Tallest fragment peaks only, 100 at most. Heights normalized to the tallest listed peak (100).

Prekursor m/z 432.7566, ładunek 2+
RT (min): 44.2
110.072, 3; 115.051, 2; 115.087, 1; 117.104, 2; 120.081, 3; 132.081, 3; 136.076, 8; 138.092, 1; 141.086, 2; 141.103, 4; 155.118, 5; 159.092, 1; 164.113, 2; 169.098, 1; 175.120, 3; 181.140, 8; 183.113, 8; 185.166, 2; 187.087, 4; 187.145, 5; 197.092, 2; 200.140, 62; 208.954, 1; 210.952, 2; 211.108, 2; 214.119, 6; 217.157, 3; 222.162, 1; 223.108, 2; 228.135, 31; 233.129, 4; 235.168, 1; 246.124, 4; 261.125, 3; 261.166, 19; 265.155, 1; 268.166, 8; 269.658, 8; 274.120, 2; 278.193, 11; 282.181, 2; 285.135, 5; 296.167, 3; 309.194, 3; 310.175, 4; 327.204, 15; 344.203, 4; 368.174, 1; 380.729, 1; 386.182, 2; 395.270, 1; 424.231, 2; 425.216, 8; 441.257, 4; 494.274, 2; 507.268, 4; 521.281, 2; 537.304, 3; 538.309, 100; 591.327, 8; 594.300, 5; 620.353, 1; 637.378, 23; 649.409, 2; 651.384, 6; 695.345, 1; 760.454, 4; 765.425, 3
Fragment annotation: 181.14 is y1 +R[Label:13C(6)] | 538.31 is y4 +M[Oxidation]PL | 269.66 is y4²⁺ | 637.38 is y5 +V | 228.14 is b2 +NL | 327.20 is b3 +V | 164.11 is y1-NH3 | 521.28 is y4-NH3 | 620.35 is y5-NH3 | 211.11 is b2-NH3 | 309.19 is b3-H2O | 310.18 is b3-NH3 | 200.14 is a2
What it could be:
  NLVM[Oxidation]PLR[Label:13C(6)], probability 55%
  NLVPM[Oxidation]LR[Label:13C(6)], probability 5%
Two adjacent residues could be the other way round.
Precursor neutral mass: 863.499 Da

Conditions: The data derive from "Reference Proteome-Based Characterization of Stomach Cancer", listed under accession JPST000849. Species of origin: Homo sapiens. Recorded for this sample: strain: SNU-16; material: cells; health: stomach cancer; fraction: fraction 6. The peptides result from digestion with trypsin. The spectra come from Q Exactive, and fragmentation was by HCD.